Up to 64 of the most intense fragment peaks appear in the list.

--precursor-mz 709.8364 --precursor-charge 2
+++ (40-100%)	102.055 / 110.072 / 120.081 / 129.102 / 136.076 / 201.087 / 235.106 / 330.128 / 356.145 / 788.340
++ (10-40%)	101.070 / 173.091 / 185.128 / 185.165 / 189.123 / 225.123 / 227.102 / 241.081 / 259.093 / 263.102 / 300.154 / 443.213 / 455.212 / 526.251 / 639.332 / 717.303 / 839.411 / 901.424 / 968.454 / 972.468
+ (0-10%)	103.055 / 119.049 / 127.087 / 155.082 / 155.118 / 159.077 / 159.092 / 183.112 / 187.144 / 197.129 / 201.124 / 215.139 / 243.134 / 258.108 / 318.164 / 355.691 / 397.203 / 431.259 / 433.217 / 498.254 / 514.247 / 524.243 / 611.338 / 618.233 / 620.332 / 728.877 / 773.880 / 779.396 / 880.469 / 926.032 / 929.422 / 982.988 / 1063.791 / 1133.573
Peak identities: 189.12: y2 +LG | 318.16: y3 +E | 263.10: b2 +DF | 618.23: b5 +PEE | 717.30: b6 +V | 788.34: b7 +A | 901.42: b8 +I | 972.47: b9 +A | 300.15: y3-H2O | 235.11: a2 | 330.13: int. AEE | 356.15: int. PEE | 443.21: int. IAEE | 455.21: int. PEEV | 526.25: int. PEEVA | 639.33: int. PEEVAI | 102.06: immonium E | 120.08: immonium F
Possible identities:
* DFPEEVAIAEELG, probability 99%
PTMs: none
Formula: C63H95N13O24
Precursor error: -2.1 ppm
Share of listed intensity explained: 49%
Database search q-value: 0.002
Taxon: Mus musculus
Observed mass: 1417.658 Da
Residues whose order the peaks leave open: D1-F2, P3-E5, L12-G13

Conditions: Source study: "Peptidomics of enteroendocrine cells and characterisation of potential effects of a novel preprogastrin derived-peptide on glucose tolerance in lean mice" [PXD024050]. The specimen is from Mus musculus. Undigested sample; no protease applied. Instrument | Q Exactive.